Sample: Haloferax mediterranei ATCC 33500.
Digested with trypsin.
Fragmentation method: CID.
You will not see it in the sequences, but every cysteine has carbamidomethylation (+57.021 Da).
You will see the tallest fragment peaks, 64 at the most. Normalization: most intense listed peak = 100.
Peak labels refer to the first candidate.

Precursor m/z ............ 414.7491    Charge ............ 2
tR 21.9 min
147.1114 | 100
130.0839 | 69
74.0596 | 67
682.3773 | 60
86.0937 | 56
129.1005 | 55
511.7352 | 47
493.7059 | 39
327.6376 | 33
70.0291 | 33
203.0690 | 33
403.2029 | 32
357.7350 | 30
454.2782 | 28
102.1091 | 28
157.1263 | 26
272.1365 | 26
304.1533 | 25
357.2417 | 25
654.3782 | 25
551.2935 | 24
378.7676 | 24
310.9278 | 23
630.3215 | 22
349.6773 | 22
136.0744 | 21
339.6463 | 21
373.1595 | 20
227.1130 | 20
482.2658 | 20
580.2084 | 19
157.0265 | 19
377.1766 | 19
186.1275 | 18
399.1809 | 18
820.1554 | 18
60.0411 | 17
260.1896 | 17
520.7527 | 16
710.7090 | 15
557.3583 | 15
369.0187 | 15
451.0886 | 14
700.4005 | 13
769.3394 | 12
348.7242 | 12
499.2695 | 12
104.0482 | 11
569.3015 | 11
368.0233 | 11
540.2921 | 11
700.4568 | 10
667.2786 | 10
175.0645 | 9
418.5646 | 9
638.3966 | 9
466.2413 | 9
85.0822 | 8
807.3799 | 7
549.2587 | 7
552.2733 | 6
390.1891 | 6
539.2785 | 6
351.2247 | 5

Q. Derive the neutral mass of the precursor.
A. Applying (m/z − 1.00728) × 2 yields 827.484 Da.

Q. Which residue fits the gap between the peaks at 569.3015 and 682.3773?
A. Taking the difference yields 113.0758, in agreement with leucine or isoleucine (L/I), residue mass 113.0841.

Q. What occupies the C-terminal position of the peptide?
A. The residue is lysine (K).

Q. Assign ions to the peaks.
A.
| m/z | ion |
|---|---|
| 147.11 | y1 +K |
| 260.19 | y2 +L |
| 557.36 | y5 +PIS |
| 357.24 | y6^2 +R |
| 272.14 | b2 +DR |
| 482.27 | b4 +PI |
| 569.30 | b5 +S |
| 682.38 | b6 +L |
| 129.10 | y1-18 |
| 130.08 | y1-17 |
| 348.72 | y6-17^2 |
| 551.29 | b5-18 |
| 552.27 | b5-17 |
| 86.09 | Imm-L/I |

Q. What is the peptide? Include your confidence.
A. {"DRPISLK": 0.95}

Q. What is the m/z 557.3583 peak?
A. m/z 557.3583 = y5; the last 5 residues (PISLK), charge 1+.

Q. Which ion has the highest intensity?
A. m/z 147.1114 = y1; the last residue (K), charge 1+.

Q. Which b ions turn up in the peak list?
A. b2, b4, b5 and b6.